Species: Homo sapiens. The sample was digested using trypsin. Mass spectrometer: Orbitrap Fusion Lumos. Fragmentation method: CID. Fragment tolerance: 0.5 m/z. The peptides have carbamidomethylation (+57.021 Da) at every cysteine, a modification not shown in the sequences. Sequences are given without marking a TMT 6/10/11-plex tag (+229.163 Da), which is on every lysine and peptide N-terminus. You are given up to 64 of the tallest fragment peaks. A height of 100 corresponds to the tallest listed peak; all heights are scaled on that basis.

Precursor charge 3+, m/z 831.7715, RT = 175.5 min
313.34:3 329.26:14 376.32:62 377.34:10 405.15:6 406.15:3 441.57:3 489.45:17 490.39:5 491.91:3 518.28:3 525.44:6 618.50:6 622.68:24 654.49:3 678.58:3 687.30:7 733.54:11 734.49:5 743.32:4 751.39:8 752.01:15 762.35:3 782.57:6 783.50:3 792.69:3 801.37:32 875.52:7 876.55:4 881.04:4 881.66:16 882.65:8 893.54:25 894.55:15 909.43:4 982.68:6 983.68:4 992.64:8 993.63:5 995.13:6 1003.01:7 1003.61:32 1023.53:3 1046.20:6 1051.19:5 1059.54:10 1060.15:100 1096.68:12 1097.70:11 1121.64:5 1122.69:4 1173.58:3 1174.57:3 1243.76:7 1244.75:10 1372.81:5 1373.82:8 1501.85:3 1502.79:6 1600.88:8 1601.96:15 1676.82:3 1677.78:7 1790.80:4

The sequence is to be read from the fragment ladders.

The precursor at m/z 831.7715 with charge 3+ has a neutral mass of 2492.293 Da.

y series, reading in from the C-terminus, initial value water plus a proton (19.018):
y1 376.32: +357.30 = K(+229.16)
y2 489.45: +113.13 = L/I
y3 618.50: +129.05 = E
y4 733.54: +115.04 = D
y5 893.54: +160.00 = C(+57.02)
y6 992.64: +99.10 = V
y7 1121.64: +129.00 = E
Taking the last y ion from MH+ leaves 1371.66 = a gap of unknown composition

Reading from the N-terminal end, the b series starts at a proton (1.007):
b1 329.26: +328.25 = V with the terminal +229.16
b3 525.44: +196.18 = a gap that could be P + V
b4 654.49: +129.05 = E
b5 782.57: +128.08 = Q
b6 881.66: +99.09 = V
b7 982.68: +101.02 = T
b8 1096.68: +114.00 = N
b9 1243.76: +147.08 = F
b10 1372.81: +129.05 = E
b11 1501.85: +129.04 = E
b12 1600.88: +99.03 = V

So far the sequence reads V{196.18}EQVTNFEEVCDELK, with masses in place of the unread parts. Read L as L or I.

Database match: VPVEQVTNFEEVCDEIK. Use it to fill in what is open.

196.18: PV, 196.121 by calculation
Calculated mass 2492.287 Da; observed 2492.293 Da.

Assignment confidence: near certain, 99%
Labelled peaks:
376.32 → y1
801.37 → b12^2
893.54 → y5
622.68 → b9^2
489.45 → y2
881.66 → b6
894.55 → y5 iso1
329.26 → b1
1096.68 → b8
733.54 → y4
377.34 → y1 iso1
1059.54 → b16^2
882.65 → b6 iso1
1600.88 → b12
992.64 → y6
751.39 → b11^2
1003.01 → b15^2
875.52 → y5-18
1243.76 → b9
618.50 → y3
525.44 → b3
982.68 → b7
782.57 → b5
490.39 → y2 iso1
734.49 → y4 iso1
1121.64 → y7
993.63 → y6 iso1
1372.81 → b10
983.68 → b7 iso1
1122.69 → y7 iso1
881.04 → b13^2
1501.85 → b11
654.49 → b4
783.50 → b5 iso1